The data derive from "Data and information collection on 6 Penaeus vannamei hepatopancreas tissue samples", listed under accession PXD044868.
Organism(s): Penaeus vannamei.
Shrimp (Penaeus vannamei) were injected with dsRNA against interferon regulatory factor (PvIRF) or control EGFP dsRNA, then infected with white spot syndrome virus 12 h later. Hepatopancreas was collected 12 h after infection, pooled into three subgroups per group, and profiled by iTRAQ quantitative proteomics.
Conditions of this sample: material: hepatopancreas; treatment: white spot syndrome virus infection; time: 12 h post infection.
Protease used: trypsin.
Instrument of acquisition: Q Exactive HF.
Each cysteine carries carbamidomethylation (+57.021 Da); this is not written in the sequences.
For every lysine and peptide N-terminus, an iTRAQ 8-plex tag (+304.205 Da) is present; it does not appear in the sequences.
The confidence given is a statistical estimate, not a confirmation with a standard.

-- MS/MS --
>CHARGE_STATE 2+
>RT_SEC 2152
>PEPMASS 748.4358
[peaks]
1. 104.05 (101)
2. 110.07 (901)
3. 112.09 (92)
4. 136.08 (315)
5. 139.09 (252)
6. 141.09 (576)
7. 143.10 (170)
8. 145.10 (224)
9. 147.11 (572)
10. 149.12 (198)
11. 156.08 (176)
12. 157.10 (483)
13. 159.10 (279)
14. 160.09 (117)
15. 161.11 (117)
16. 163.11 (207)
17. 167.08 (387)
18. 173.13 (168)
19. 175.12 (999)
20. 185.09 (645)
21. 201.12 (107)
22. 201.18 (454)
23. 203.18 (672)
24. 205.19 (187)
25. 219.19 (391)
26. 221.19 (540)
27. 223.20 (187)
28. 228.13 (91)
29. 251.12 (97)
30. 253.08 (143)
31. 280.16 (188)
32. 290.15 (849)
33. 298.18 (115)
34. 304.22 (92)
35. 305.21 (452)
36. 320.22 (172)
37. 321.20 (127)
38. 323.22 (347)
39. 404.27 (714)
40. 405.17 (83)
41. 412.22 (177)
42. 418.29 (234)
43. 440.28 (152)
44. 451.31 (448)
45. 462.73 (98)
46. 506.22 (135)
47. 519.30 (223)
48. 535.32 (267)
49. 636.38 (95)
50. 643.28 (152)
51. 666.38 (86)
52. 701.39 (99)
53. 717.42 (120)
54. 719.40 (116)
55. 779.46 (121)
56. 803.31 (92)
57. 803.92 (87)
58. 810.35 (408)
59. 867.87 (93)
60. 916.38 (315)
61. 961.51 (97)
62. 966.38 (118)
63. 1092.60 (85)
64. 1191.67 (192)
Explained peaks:
451.31,y1
717.42,y3
1092.60,y6
404.27,b1
519.30,b2
666.38,b3
779.46,b4
110.07,immonium H
Candidate peptides:
- VDFLHEK, probability 40%
Neutral mass: 1494.857 Da